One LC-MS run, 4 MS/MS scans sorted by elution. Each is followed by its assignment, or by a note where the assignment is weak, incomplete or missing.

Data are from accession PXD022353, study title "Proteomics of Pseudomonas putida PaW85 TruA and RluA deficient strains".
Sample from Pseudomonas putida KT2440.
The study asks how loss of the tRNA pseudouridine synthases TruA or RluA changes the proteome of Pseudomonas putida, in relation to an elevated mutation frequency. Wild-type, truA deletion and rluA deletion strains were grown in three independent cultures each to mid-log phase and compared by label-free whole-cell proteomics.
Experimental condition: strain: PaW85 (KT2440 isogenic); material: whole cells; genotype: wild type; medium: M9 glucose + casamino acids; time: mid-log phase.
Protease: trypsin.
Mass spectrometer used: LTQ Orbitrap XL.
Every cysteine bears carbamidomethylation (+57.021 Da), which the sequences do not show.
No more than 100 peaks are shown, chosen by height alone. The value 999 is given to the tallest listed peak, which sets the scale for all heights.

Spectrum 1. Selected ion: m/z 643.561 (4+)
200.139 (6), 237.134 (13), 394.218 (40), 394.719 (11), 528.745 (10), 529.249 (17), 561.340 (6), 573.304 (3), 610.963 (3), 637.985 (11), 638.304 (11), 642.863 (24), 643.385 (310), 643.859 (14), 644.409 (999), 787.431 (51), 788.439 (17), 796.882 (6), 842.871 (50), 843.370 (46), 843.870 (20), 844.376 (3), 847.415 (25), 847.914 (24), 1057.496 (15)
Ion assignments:
- y2-H2O, 200.14
- y7²⁺, 394.22
- y7²⁺ M+1, 394.72
- b10-H2O²⁺, 528.75
- b10-NH3²⁺, 529.25
- y5, 561.34
- y11-NH3²⁺, 638.30
- y7, 787.43
- y7 M+1, 788.44
- b15²⁺, 842.87
- b15²⁺ M+1, 843.37
- b15²⁺ M+2, 843.87
- b15²⁺ M+3, 844.38
Best match: KGDHAEPTTHFGYQDVPESQKAK via the M+1 peak
Confidence: toss-up

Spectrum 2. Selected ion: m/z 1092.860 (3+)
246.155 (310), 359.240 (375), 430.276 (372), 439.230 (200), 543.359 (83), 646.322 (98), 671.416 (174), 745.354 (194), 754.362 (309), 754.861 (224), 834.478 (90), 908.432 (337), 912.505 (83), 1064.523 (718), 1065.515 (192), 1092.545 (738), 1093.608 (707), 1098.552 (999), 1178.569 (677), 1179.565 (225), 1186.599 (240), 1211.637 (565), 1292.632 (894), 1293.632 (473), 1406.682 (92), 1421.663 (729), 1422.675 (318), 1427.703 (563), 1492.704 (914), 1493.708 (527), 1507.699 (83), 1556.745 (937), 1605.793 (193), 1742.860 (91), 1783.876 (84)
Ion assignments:
- y2, 246.16
- y3, 359.24
- y4, 430.28
- y5, 543.36
- b12²⁺, 646.32
- y6, 671.42
- b14-H2O²⁺, 745.35
- b14²⁺, 754.36
- b14²⁺ M+1, 754.86
- y7, 834.48
- b8, 908.43
- b10, 1064.52
- b11, 1178.57
- b11 M+1, 1179.57
- y11, 1292.63
- y11 M+1, 1293.63
- b13, 1406.68
- y12, 1421.66
- y12 M+1, 1422.68
- y13, 1492.70
- y13 M+1, 1493.71
- b14, 1507.70
- y14, 1605.79
- b16, 1783.88
Best match: RAFVSTMDGVNLDTYLAENNDDYQLALAR via the M+1 peak
Confidence: near certain
PTMs: none

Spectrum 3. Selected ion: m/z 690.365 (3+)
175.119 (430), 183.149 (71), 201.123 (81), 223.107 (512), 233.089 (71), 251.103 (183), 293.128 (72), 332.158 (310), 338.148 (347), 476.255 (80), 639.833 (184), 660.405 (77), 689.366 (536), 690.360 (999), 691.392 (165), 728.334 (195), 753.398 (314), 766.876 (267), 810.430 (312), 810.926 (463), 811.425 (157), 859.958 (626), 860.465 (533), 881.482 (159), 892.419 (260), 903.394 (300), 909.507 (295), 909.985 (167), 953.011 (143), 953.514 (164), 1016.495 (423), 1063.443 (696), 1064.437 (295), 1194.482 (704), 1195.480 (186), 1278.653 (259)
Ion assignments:
- y1, 175.12
- int(LS), 201.12
- a2, 223.11
- b2-H2O, 233.09
- b2, 251.10
- b3-H2O, 332.16
- y10²⁺, 639.83
- y6, 753.40
- y13²⁺, 810.43
- y13²⁺ M+1, 810.93
- y13²⁺ M+2, 811.43
- y14²⁺, 859.96
- y14²⁺ M+1, 860.47
- y7, 881.48
- y15²⁺, 909.51
- y16²⁺, 953.01
- y16²⁺ M+1, 953.51
- y10, 1278.65
Best match: YSVVDLLSFYKVNEHVR via the M+1 peak
Confidence: near certain
PTMs: none

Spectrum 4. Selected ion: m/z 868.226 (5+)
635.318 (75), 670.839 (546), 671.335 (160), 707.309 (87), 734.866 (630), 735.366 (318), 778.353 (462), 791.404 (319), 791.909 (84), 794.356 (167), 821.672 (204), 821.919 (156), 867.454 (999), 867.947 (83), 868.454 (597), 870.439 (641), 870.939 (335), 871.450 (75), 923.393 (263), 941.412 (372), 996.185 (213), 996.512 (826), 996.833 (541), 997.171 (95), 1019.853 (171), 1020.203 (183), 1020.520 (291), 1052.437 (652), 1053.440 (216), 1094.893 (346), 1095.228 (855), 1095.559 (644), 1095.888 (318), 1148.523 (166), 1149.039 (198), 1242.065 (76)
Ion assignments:
- y11²⁺, 635.32
- y12²⁺, 670.84
- y12²⁺ M+1, 671.34
- y13²⁺, 734.87
- y13²⁺ M+1, 735.37
- y14²⁺, 791.40
- y14²⁺ M+1, 791.91
- b7, 794.36
- y16²⁺, 870.44
- y16²⁺ M+1, 870.94
- b8, 923.39
- y27³⁺, 996.19
- y27³⁺ M+1, 996.51
- y28³⁺, 1019.85
- b9, 1052.44
- b9 M+1, 1053.44
- y30³⁺, 1094.89
- y30³⁺ M+1, 1095.23
- y30³⁺ M+2, 1095.56
- y30³⁺ M+3, 1095.89
- b21²⁺, 1148.52
Best match: AHGWDNLEEPQAPATEHLLDAWLSALQAANRPGVDEQQR via the M+3 peak
Confidence: very likely
PTMs: none